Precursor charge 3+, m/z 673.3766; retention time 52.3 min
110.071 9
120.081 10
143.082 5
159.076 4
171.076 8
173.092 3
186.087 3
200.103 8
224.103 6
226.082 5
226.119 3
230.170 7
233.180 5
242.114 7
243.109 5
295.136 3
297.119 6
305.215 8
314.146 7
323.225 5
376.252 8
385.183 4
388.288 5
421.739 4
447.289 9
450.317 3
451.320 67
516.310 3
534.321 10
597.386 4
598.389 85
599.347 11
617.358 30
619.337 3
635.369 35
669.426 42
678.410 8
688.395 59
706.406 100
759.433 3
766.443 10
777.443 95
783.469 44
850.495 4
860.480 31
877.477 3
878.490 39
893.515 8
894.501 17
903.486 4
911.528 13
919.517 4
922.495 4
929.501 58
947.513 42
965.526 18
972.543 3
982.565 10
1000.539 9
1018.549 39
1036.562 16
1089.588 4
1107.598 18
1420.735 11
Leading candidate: [TMTpro]-AASTAATSAAQNAFK[TMTpro] (confidence 99%)
Calculated mass: 2017.1089 Da | Mass error: -0.5 ppm | Share of listed intensity explained: 83% | Bonds covered: 14 of 14 | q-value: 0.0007 | Organism: Rattus norvegicus | Precursor neutral mass: 2017.108 Da | Cleavage: one end was not made by the enzyme | Order not fixed by the main ion series: none
Peaks accounted for: imm(F) = 120.081, AA internal = 143.082, AS internal = 159.076, TA internal = 173.092, NA internal = 186.087, AQ internal = 200.103, QN internal = 243.109, cleaved tag = 305.215, AQN internal = 314.146, b1 = 376.252, AAQN internal = 385.183, b2 = 447.289, y1 = 451.320, b3-H2O = 516.310, b3 = 534.321, y2 = 598.389, b4-H2O = 617.358, b4 = 635.369, y3 = 669.426, a5 = 678.410, b5-H2O = 688.395, b5 = 706.406, b6-H2O = 759.433, y4-NH3 = 766.443, b6 = 777.443, y4 = 783.469, a7 = 850.495, b7-H2O = 860.480, b7 = 878.490, y5-NH3 = 894.501, y5 = 911.528, b8-H2O = 947.513, b8 = 965.526, y6 = 982.565, b9-H2O = 1018.549, b9 = 1036.562, b10-H2O = 1089.588, b10 = 1107.598, b13 = 1420.735

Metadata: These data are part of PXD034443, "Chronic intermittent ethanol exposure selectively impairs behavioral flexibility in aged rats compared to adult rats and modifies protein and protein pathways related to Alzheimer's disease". The sample under study is from Rattus norvegicus. Sample details: material: hippocampus; time: aged (70 weeks old at start); tmt mix: ethanol gavage and water gavage rats; fraction: 7. Proteins were proteolysed with trypsin. Spectrometer: Q Exactive HF.